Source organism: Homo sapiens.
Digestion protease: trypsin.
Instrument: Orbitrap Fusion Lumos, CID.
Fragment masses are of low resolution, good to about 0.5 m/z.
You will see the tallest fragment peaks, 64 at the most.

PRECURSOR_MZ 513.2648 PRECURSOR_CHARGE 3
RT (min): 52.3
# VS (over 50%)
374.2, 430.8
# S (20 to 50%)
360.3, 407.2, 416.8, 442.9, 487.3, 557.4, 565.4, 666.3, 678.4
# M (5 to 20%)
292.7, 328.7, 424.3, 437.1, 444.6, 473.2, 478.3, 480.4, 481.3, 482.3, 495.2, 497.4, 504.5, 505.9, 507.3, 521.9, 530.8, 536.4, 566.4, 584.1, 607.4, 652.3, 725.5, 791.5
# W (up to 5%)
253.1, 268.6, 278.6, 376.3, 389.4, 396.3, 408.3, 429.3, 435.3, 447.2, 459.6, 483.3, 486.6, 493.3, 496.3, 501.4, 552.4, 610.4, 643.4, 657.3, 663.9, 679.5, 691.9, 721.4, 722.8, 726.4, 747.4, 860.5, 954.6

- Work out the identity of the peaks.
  [(253.1, "y2 +PH"), (407.2, "y4 +PG"), (478.3, "y5 +A"), (565.4, "y6 +S"), (678.4, "y7 +L"), (791.5, "y8 +L"), (954.6, "y9 +Y"), (424.3, "b2 +[+229.1629]-GH"), (292.7, "b3(2+) +C[+57.0215]"), (747.4, "b4 +Y"), (374.2, "b4(2+)"), (860.5, "b5 +L"), (430.8, "b5(2+)"), (487.3, "b6(2+) +L"), (530.8, "b7(2+) +S"), (643.4, "b10(2+) +APG"), (691.9, "b11(2+) +P"), (521.9, "b7-H2O(2+)"), (557.4, "b8-H2O(2+) or y10(2+)"), (507.3, "precursor-H2O(3+)"), (408.3, "y4+i"), (679.5, "y7+i")]

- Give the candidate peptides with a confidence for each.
  1. [+229.1629]-GHC[+57.0215]YLLSAPGPH - near certain

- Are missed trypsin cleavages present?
  Zero.

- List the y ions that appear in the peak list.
  y2, y4, y5, y6, y7, y8 and y9.

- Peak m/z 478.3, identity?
  m/z 478.3, ion y5, the last 5 residues (APGPH), charge 1+.